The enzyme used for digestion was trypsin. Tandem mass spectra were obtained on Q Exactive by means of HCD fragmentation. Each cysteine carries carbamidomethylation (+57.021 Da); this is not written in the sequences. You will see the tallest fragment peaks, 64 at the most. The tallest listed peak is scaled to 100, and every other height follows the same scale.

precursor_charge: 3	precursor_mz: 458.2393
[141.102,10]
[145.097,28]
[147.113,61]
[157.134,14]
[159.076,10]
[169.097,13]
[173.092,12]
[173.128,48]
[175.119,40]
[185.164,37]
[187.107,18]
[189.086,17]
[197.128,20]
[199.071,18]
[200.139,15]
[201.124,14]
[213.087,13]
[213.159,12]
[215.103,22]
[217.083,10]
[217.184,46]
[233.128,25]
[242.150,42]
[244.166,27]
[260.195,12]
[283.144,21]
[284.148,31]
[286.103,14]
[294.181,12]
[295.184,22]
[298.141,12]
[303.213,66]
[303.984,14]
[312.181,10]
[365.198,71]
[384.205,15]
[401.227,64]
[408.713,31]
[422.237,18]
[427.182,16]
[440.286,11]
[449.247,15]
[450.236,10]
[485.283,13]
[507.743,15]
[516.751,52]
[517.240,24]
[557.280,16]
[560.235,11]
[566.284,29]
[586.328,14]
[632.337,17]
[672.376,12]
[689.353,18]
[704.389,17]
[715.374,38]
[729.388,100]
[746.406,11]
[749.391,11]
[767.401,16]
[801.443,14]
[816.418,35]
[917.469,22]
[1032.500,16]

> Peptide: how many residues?
13 residues in total.

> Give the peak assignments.
175.119 [y1 +R], 303.213 [y2 +K], 632.337 [y5 +DVD], 729.388 [y6 +P], 365.198 [y6(2+)], 816.418 [y7 +S], 408.713 [y7(2+)], 917.469 [y8 +T], 1032.500 [y9 +D], 516.751 [y9(2+)], 566.284 [y10(2+) +V], 242.150 [b3 +GAI], 450.236 [y8-18(2+)], 507.743 [y9-18(2+)], 557.280 [y10-18(2+)], 427.182 [int(PDVD)]

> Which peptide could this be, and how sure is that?
GAIVDTSPDVDKR, almost certain, 99%